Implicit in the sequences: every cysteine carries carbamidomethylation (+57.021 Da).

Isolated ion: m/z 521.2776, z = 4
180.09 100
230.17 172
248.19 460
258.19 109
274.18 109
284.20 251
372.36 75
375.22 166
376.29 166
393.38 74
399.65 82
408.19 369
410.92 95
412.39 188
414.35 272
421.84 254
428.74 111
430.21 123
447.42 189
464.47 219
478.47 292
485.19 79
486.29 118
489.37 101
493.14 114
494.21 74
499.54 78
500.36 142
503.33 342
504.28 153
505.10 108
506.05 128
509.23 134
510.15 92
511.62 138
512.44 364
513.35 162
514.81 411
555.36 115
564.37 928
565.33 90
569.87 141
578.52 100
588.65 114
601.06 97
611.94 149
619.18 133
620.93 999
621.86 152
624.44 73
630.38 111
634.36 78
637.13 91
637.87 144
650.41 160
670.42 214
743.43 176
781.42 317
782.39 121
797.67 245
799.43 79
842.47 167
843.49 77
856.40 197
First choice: IKGSDELVLVTEHGDLGGSR
Posterior probability: 99%
Close rivals: none in contention
PTMs: none
Chemical formula: C88H148N26O32
Monoisotopic mass: 2081.0753 Da
Error: +2.9 ppm
Precursor neutral mass: 2081.081 Da
Ion assignments: 620.93 = y12 2+, 564.37 = y11 2+, 514.81 = y10 2+, 781.42 = y8-NH3, 478.47 = b9 2+, 421.84 = b8 2+, 797.67 = b15 2+, 464.47 = y9 2+, 670.42 = y13 2+, 743.43 = b7, 842.47 = b8, 782.39 = y8-NH3 iso1, 630.38 = b6, 489.37 = y5, 578.52 = b11 2+, 485.19 = y14 3+, 843.49 = b8 iso1, 372.36 = b7 2+

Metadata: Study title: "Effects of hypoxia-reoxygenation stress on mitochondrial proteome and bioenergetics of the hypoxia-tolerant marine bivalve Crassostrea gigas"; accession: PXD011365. The analysed material came from Magallana gigas. Experimental condition: material: gill mitochondria; extract: phosphoprotein-enriched mitochondrial proteins. The proteins underwent trypsin digestion. MS2 resolution: low (0.5 m/z tolerance).